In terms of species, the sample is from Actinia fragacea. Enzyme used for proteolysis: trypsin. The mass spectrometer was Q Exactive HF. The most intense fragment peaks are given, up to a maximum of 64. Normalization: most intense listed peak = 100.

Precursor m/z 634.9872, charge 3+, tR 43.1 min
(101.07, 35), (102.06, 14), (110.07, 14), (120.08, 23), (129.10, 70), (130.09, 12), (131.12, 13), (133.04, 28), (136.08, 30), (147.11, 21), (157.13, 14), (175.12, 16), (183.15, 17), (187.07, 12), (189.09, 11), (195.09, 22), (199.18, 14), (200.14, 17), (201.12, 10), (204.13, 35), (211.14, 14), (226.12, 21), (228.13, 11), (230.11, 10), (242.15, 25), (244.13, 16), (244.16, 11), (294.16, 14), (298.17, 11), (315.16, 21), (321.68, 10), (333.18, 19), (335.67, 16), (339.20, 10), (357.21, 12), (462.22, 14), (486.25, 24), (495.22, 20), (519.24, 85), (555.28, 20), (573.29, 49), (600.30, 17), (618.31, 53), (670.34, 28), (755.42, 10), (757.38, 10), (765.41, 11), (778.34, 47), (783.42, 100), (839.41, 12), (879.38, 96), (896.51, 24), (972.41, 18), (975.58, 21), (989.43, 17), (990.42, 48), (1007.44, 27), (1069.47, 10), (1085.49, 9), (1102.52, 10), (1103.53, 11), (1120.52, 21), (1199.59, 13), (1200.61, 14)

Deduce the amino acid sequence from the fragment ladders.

The precursor at m/z 634.9872, charge 3+, has a neutral mass of 1901.940 Da.

Take water plus a proton (19.018) as the start and read the y series from the C-terminus:
y1 147.11: +128.09 = K
y2 204.13: +57.02 = G
y3 333.18: +129.05 = E
y4 462.22: +129.04 = E
y5 519.24: +57.02 = G
y6 618.31: +99.07 = V
y7 778.34: +160.03 = C(+57.02)
y8 879.38: +101.04 = T
y9 1007.44: +128.06 = Q
y10 1120.52: +113.08 = L/I
Going from the last y ion to the whole peptide (MH+): 782.43 = unidentified residues

b ions read from the N-terminal end; the starting point is a proton (1.007):
b2 244.13: +243.12 = a gap that could be D + K, or R + S
b3 357.21: +113.08 = L/I
b4 486.25: +129.04 = E
b5 573.29: +87.04 = S
b6 670.34: +97.05 = P
b7 783.42: +113.08 = L/I
b8 896.51: +113.09 = L/I

So far the sequence reads <243.12>LESPLLQTC(+57.02)VGEEGK, with masses in place of the unread parts. Leu and Ile weigh the same, so both are written L.

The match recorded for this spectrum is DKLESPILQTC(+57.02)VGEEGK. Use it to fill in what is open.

243.12 = DK (calculated 243.122)
Calculated mass 1901.940 Da; observed 1901.940 Da.

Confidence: 99%
Peaks accounted for: imm Q at 101.07, imm E at 102.06, y1-18 at 129.10, y1-17 at 130.09, imm C(cam) at 133.04, y1 at 147.11, internal-PI-28 at 183.15, internal-GE at 187.07, y2 at 204.13, internal-PI at 211.14, b2-18 at 226.12, internal-QT at 230.11, internal-LQ at 242.15, b2 at 244.13, internal-SPI at 298.17, y3-18 at 315.16, y3 at 333.18, b6(2+) at 335.67, b3-18 at 339.20, b3 at 357.21, y4 at 462.22, b4 at 486.25, y9-18(2+) at 495.22, y5 at 519.24, b5-18 at 555.28, b5 at 573.29, y6-18 at 600.30, y6 at 618.31, b6 at 670.34, b7-18 at 765.41, y7 at 778.34, b7 at 783.42, y8 at 879.38, b8 at 896.51, y9-18 at 989.43, y9-17 at 990.42, y9 at 1007.44, y10-18 at 1102.52, y10-18 M+1 at 1103.53, y10 at 1120.52